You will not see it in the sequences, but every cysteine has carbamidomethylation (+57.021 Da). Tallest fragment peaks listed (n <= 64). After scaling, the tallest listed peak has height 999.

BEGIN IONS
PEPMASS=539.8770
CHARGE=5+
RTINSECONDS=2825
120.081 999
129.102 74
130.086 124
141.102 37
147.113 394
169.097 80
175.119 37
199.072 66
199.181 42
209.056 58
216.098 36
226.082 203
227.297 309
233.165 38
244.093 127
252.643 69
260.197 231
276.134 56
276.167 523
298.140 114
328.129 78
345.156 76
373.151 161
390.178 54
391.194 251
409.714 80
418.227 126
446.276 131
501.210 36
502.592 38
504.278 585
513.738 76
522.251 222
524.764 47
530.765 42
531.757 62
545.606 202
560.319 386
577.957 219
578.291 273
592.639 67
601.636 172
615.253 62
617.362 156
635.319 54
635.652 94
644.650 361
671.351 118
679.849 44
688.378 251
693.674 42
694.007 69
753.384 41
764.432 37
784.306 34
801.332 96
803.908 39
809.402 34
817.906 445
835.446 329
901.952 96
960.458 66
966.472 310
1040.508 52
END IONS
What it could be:
1. VRVSGQGLHEGHTFEPAEFIIDTR - probable, 90%
Formula: C119H183N35O37
Calculated mass: 2694.3514 Da
Precursor error: -1.0 ppm
Backbone bonds with an ion: 11 of 23
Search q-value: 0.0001
Protein: Filamin-A (FLNA, P21333)
Location: 2050-2073
Annotation:
m/z 120.081: b(2)-NH3 2+
m/z 141.102: int(PA-CO)
m/z 169.097: int(PA)
m/z 175.119: y(1)
m/z 252.643: y(4) 2+
m/z 276.167: y(2)
m/z 298.140: int(EPA)
m/z 391.194: y(3)
m/z 502.592: b(14) 3+
m/z 504.278: y(4)
m/z 545.606: b(15) 3+
m/z 577.957: b(16) 3+
m/z 578.291: b(16) 3+ M+1
m/z 601.636: b(17) 3+
m/z 617.362: y(5)
m/z 644.650: b(18) 3+
m/z 679.849: b(13) 2+
m/z 693.674: b(19) 3+
m/z 694.007: b(19) 3+ M+1
m/z 753.384: b(14) 2+
m/z 764.432: y(6)
m/z 817.906: b(15) 2+
m/z 901.952: b(17) 2+
m/z 966.472: b(18) 2+

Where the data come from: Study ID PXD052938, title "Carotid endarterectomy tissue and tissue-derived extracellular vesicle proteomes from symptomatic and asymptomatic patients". The specimen is from Homo sapiens. Protein digestion was performed with trypsin. Instrument and fragmentation method: Orbitrap Exploris 480, HCD.